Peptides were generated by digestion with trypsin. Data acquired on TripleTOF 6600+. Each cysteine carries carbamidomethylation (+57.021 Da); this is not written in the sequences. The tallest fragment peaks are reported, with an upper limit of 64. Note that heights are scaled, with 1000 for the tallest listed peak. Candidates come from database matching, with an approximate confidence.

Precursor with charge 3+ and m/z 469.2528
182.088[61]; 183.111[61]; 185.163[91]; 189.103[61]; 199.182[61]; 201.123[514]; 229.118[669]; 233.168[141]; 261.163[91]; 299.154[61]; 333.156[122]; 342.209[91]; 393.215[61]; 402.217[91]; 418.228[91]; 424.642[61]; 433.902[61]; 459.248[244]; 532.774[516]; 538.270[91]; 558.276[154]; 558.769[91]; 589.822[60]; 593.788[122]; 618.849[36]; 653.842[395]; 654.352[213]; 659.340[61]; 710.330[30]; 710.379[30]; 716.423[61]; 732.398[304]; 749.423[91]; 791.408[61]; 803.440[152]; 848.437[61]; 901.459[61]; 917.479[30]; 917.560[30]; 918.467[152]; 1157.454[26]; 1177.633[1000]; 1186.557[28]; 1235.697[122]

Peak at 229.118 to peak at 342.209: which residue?
That is a gap of 113.091, so it matches leucine or isoleucine (L/I) (residue mass 113.084).

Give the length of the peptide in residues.
The peptide is 13 residues long.

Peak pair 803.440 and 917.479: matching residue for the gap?
The two peaks differ by 114.039; this matches asparagine (N), residue mass 114.043.

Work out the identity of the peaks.
732.398 -> y(7); 803.440 -> y(8); 402.217 -> y(8)²⁺; 917.479 -> y(9); 459.248 -> y(9)²⁺; 532.774 -> y(10)²⁺; 1177.633 -> y(11); 653.842 -> y(12)²⁺; 229.118 -> b(2); 342.209 -> b(3); 393.215 -> y(8)-H2O²⁺; 201.123 -> a(2); 333.156 -> int(FNA)

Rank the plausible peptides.
VELFNAGGSIKDR
P(correct): 0.99

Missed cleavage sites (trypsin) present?
1 left uncut: after K11.